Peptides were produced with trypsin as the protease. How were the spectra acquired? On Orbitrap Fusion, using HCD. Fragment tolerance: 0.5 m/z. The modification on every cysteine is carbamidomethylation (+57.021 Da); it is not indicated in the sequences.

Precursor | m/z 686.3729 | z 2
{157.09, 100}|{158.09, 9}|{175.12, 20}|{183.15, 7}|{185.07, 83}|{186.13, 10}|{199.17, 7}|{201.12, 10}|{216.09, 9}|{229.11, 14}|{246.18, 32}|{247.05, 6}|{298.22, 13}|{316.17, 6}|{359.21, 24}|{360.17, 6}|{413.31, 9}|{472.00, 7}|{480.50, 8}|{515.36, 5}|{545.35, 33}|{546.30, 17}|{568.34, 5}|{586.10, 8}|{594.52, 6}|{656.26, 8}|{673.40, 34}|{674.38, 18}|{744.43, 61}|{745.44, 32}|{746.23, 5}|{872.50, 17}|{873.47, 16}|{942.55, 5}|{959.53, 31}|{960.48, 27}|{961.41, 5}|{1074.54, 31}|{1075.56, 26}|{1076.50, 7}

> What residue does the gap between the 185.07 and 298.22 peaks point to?
Gap 113.15: leucine or isoleucine (L/I), residue mass 113.08.

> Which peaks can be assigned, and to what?
* 175.12 = y1 +R
* 246.18 = y2 +A
* 359.21 = y3 +L
* 545.35 = y4 +W
* 673.40 = y5 +Q
* 744.43 = y6 +A
* 872.50 = y7 +Q
* 959.53 = y8 +S
* 480.50 = y8++
* 1074.54 = y9 +D
* 594.52 = y10++ +L
* 185.07 = b2 +AI
* 298.22 = b3 +L
* 413.31 = b4 +D
* 229.11 = y2-NH3
* 656.26 = y5-NH3
* 942.55 = y8-NH3
* 157.09 = a2 or y1-H2O
* 360.17 = y3 M+1
* 674.38 = y5 M+1
* 745.44 = y6 M+1
* 1075.56 = y9 M+1

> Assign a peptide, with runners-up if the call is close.
AILDSQAQWLAR, very high, 99%

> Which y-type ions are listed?
y1, y2, y3, y4, y5, y6, y7, y8, y9 and y10.

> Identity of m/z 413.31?
The peak at m/z 413.31 comes from b4, that is, the first 4 residues (AILD), charge 1+.